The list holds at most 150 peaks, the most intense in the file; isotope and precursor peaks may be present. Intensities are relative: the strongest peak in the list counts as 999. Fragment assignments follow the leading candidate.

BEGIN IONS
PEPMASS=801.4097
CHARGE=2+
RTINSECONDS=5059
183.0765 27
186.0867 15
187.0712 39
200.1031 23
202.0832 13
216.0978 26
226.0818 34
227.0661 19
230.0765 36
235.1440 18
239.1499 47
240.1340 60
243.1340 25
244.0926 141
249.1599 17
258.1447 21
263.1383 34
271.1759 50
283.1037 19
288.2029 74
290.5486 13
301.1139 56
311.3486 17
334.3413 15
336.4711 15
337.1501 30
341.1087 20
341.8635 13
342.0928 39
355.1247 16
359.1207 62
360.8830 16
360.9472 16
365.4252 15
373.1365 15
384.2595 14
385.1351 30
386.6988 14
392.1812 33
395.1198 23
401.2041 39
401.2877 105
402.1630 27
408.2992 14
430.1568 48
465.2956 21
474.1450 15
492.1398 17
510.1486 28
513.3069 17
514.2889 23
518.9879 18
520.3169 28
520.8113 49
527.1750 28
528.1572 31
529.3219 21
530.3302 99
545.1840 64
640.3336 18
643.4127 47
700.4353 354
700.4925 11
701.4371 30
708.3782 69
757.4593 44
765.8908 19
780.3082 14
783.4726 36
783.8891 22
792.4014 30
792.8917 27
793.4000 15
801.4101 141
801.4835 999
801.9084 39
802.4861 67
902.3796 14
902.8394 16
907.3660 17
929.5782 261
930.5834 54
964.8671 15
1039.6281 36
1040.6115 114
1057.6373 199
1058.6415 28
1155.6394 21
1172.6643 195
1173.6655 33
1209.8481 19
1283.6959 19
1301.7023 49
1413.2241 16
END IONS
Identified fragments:
* 187.0712 = b(2)
* 202.0832 = internal DN-CO
* 216.0978 = internal NE-CO
* 226.0818 = internal NE-H2O
* 230.0765 = internal DN
* 243.1340 = internal IE
* 244.0926 = internal NE
* 271.1759 = y(2)-NH3
* 283.1037 = b(3)-H2O
* 288.2029 = y(2)
* 301.1139 = b(3)
* 341.1087 = internal DNE-H2O
* 355.1247 = internal EDQ-H2O
* 359.1207 = internal DNE
* 373.1365 = internal EDQ
* 384.2595 = y(3)-NH3
* 401.2041 = internal TGIE
* 401.2877 = y(3)
* 402.1630 = a(4)
* 430.1568 = b(4)
* 465.2956 = y(8)^2
* 474.1450 = internal DNED
* 513.3069 = y(4)-NH3
* 520.3169 = y(9)-H2O^2
* 520.8113 = y(9)-NH3^2
* 527.1750 = b(5)-H2O
* 528.1572 = b(5)-NH3
* 529.3219 = y(9)^2
* 530.3302 = y(4)
* 545.1840 = b(5)
* 643.4127 = y(5)
* 700.4353 = y(6)
* 701.4371 = y(6)+i
* 708.3782 = y(12)^2
* 765.8908 = y(13)^2
* 783.4726 = y(7)-H2O
* 792.4014 = precursor-H2O^2
* 792.8917 = precursor-NH3^2
* 793.4000 = precursor-NH3^2+i
* 801.4101 = precursor^2
* 801.9084 = precursor^2+i
* 902.3796 = b(8)
* 929.5782 = y(8)
* 930.5834 = y(8)+i
* 1039.6281 = y(9)-H2O
* 1040.6115 = y(9)-NH3
* 1057.6373 = y(9)
* 1058.6415 = y(9)+i
* 1155.6394 = y(10)-NH3
* 1172.6643 = y(10)
* 1173.6655 = y(10)+i
* 1283.6959 = y(11)-H2O
* 1301.7023 = y(11)
Candidate: ADNEDQKTGIEIIR
Certainty: very strong
Elemental formula: C66H112N20O26
Calculated monoisotopic mass: 1600.8057 Da
Precursor mass error: -0.5 ppm
Source protein: Chaperonin GroEL (groEL, Q8KF02)
Species: Chlorobaculum tepidum
Observed mass: 1600.805 Da
Residues the ladder does not order: K7-T8, I13-R14

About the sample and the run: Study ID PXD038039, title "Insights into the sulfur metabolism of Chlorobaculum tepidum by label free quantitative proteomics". The sample was taken from Chlorobaculum tepidum TLS. Experimental condition: material: whole cell lysate; time: 40 hours post incubation. For digestion, trypsin was used. Frag. method: HCD.